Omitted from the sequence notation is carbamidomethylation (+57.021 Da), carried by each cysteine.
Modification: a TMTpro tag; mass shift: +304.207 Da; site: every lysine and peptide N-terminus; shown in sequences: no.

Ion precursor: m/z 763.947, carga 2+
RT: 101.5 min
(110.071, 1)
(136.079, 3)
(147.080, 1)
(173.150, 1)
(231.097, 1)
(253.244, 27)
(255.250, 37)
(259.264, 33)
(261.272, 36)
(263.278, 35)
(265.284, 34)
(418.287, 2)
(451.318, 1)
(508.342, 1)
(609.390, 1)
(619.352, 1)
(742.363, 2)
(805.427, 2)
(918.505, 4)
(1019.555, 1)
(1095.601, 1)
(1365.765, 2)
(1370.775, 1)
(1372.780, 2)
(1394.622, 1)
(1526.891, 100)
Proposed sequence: IEEELTGK (90%)
Formula: C55[13C]14H117N11[15N]4O22
Matched intensity: 33%
Cleavages seen: 4 of 7
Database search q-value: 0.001
Residues the ladder does not order: I1-E4
Annotation:
(110.071, 1) "unassigned"
(136.079, 3) "unassigned"
(147.080, 1) "unassigned"
(173.150, 1) "unassigned"
(231.097, 1) "unassigned"
(253.244, 27) "unassigned"
(255.250, 37) "unassigned"
(259.264, 33) "unassigned"
(261.272, 36) "unassigned"
(263.278, 35) "unassigned"
(265.284, 34) "unassigned"
(418.287, 2) "unassigned"
(451.318, 1) "y1"
(508.342, 1) "y2"
(609.390, 1) "y3"
(619.352, 1) "unassigned"
(742.363, 2) "unassigned"
(805.427, 2) "b4"
(918.505, 4) "b5"
(1019.555, 1) "b6"
(1095.601, 1) "unassigned"
(1365.765, 2) "unassigned"
(1370.775, 1) "unassigned"
(1372.780, 2) "unassigned"
(1394.622, 1) "unassigned"
(1526.891, 100) "precursor"

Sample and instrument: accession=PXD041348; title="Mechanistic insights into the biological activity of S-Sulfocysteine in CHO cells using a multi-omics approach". Organism(s): Cricetulus griseus. Sample details: run type: fraction series; strain: CHO-K1 GS; material: cells; extract: tryptic peptides, high pH reversed-phase fraction; fraction: fraction 2. The peptides result from digestion with trypsin. The mass spectrometer was timsTOF Pro.